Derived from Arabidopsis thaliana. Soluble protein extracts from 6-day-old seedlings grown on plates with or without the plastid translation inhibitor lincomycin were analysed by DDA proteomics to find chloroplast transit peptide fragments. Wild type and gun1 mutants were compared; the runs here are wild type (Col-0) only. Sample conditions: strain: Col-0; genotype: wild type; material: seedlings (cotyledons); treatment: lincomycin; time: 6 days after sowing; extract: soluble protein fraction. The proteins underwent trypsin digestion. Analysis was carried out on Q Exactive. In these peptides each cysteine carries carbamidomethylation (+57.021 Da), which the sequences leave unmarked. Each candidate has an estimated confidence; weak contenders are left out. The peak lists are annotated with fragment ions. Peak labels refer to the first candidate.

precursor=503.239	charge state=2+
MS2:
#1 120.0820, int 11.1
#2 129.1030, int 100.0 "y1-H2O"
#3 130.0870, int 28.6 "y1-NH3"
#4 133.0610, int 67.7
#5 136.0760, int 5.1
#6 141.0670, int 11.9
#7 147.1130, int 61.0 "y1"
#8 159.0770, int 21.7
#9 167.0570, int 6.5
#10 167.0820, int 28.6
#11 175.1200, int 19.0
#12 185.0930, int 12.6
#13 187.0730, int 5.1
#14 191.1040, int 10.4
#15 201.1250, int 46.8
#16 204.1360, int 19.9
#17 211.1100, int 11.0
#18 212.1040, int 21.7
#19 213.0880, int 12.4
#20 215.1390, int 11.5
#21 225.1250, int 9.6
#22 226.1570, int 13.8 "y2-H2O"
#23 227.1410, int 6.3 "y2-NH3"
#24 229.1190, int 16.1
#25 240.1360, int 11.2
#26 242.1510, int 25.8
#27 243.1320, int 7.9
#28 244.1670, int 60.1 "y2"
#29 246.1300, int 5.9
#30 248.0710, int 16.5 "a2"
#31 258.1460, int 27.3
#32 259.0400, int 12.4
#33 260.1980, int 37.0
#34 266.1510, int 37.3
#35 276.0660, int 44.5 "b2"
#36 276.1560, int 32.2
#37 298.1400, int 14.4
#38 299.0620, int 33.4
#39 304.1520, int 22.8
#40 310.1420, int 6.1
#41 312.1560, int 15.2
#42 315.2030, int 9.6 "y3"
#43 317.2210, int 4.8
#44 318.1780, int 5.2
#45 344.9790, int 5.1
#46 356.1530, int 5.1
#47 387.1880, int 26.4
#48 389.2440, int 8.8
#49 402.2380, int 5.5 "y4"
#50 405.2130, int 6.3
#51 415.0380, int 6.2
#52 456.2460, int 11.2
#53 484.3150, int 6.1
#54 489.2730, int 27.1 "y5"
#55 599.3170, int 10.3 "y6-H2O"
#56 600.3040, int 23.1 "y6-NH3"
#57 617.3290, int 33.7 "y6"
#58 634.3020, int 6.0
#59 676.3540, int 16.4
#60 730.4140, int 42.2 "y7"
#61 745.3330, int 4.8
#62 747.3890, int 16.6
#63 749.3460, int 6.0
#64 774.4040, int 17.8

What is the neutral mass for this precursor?
From (m/z − 1.00728) × 2 we get 1004.463 Da.

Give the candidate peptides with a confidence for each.
DCLQSSAPK (99%)